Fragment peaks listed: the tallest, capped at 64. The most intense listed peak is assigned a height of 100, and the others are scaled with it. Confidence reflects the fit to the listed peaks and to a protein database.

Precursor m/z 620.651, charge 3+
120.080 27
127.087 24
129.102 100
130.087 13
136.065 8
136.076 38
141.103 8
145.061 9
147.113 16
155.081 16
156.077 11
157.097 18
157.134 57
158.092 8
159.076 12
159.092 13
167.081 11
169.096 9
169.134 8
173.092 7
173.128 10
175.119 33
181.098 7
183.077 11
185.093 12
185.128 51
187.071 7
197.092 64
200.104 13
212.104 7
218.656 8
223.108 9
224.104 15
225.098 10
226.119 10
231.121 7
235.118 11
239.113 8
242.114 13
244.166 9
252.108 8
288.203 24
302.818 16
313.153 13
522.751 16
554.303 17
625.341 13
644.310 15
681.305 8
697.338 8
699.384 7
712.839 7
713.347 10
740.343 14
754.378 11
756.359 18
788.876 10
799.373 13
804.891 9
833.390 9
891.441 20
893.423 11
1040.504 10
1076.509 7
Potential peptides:
1. AIVPSGASTGQHEAHELR - 99%
PTMs: none
Calculated monoisotopic mass: 1858.9286 Da
Explained intensity: 29%
Backbone bonds with an ion: 9 of 17
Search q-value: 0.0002
What each peak is:
120.080 27 none
127.087 24 none
129.102 100 none
130.087 13 none
136.065 8 none
136.076 38 none
141.103 8 none
145.061 9 none
147.113 16 none
155.081 16 none
156.077 11 none
157.097 18 none
157.134 57 a2+
158.092 8 y1-NH3+
159.076 12 none
159.092 13 none
167.081 11 none
169.096 9 none
169.134 8 none
173.092 7 none
173.128 10 none
175.119 33 y1+
181.098 7 none
183.077 11 none
185.093 12 none
185.128 51 b2+
187.071 7 none
197.092 64 none
200.104 13 none
212.104 7 none
218.656 8 none
223.108 9 none
224.104 15 PSG-H2O internal
225.098 10 none
226.119 10 none
231.121 7 none
235.118 11 none
239.113 8 none
242.114 13 PSG internal
244.166 9 none
252.108 8 none
288.203 24 y2+
302.818 16 none
313.153 13 none
522.751 16 none
554.303 17 y4+
625.341 13 y5+
644.310 15 none
681.305 8 none
697.338 8 none
699.384 7 none
712.839 7 none
713.347 10 b15-H2O++
740.343 14 y14++
754.378 11 y6+
756.359 18 none
788.876 10 y15++
799.373 13 none
804.891 9 none
833.390 9 none
891.441 20 y7+
893.423 11 none
1040.504 10 none
1076.509 7 none

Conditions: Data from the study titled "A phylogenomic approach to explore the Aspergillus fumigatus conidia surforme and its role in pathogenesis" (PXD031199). Sample details: material: conidial surface peptides (trypsin shaving); medium: potato dextrose agar. Digestion of the proteins employed trypsin. The instrument used was Q Exactive HF.